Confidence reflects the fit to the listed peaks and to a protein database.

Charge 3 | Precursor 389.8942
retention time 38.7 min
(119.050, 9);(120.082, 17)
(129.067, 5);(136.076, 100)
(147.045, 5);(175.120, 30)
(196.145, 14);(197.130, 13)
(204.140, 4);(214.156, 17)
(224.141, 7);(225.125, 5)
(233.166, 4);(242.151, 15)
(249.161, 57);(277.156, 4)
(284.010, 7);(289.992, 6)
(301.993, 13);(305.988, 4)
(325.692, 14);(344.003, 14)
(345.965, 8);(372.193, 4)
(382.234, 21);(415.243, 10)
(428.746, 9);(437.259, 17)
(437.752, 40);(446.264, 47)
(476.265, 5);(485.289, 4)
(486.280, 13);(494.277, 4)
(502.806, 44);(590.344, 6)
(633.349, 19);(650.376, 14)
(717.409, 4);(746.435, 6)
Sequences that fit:
1. YLQIFATRR: 99%
Modified residues: none
Elemental formula: C54H86N16O13
Intensity explained: 77%
Cleavages seen: 5 of 8
Precursor neutral mass: 1166.661 Da
Assignments: [(175.12, "y(1)"), (650.38, "y(5)"), (325.69, "y(5)(2+)"), (382.23, "y(6)(2+)"), (446.26, "y(7)(2+)"), (502.81, "y(8)(2+)"), (277.16, "b(2)"), (415.24, "y(3)-17"), (486.28, "y(4)-17"), (633.35, "y(5)-17"), (746.44, "y(6)-17"), (437.26, "y(7)-18(2+)"), (437.75, "y(7)-17(2+)"), (249.16, "a(2)"), (214.16, "int. LQ-28"), (242.15, "int. LQ"), (476.27, "int. FATR"), (120.08, "immonium F"), (136.08, "immonium Y")]

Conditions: The material is from Homo sapiens. Proteins were cut into peptides with trypsin. Fragmentation = HCD.